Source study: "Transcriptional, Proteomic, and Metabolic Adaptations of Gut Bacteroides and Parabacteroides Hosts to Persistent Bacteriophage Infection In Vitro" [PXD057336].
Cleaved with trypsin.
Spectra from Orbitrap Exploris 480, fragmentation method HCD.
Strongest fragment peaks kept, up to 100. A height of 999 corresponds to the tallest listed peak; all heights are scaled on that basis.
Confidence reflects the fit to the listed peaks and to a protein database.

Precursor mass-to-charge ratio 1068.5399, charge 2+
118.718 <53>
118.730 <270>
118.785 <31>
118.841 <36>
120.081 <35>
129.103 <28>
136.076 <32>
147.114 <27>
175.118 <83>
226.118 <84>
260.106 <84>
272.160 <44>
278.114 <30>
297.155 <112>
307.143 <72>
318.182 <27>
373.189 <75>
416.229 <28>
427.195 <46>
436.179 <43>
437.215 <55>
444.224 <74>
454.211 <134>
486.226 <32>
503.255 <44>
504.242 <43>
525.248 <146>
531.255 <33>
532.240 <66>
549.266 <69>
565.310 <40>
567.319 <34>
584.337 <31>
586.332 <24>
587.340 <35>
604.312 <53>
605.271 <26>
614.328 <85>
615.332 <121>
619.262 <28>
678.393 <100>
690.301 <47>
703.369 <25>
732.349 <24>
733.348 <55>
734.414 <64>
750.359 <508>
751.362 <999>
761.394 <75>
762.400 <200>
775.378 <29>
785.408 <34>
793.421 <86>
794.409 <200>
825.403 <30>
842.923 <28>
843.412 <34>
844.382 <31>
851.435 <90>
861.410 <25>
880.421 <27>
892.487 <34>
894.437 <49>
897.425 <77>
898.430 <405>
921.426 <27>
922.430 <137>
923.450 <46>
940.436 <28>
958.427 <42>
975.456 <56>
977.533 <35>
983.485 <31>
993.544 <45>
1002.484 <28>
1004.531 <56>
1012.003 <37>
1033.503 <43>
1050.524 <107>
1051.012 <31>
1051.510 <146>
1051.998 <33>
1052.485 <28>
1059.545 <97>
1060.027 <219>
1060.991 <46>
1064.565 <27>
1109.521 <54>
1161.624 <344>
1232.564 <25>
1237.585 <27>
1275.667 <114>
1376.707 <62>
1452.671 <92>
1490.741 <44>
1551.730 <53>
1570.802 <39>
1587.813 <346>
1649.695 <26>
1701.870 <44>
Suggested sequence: IGTYNPNTNPATVDLKFDR (99%)
Modifications: none | Formula: C94H146N26O31 | Mass error: +0.2 ppm | Explained intensity: 30% | Bonds covered: 16 of 18 | Source protein: Small ribosomal subunit protein bS16 (rpsP, A0A139LAP7) | Order taken from the database: P6-N7, F17-D18
Explained peaks: 120.081 is F immonium, 136.076 is Y immonium, 175.118 is y1, 272.160 is b3, 427.195 is int NPNT, 436.179 is int GTYN, 437.215 is y3, 531.255 is b5-H2O, 532.240 is b5-NH3, 549.266 is b5, 565.310 is y4, 678.393 is y5, 785.408 is y14-H2O++, 793.421 is y6, 794.409 is y14++, 842.923 is y15-NH3++, 844.382 is b8-NH3, 851.435 is y15++, 861.410 is b8, 892.487 is y7, 958.427 is b9-NH3, 975.456 is b9, 983.485 is y17++, 993.544 is y8, 1012.003 is y18++, 1060.027 is p-NH3++, 1064.565 is y9, 1161.624 is y10, 1275.667 is y11, 1376.707 is y12, 1587.813 is y14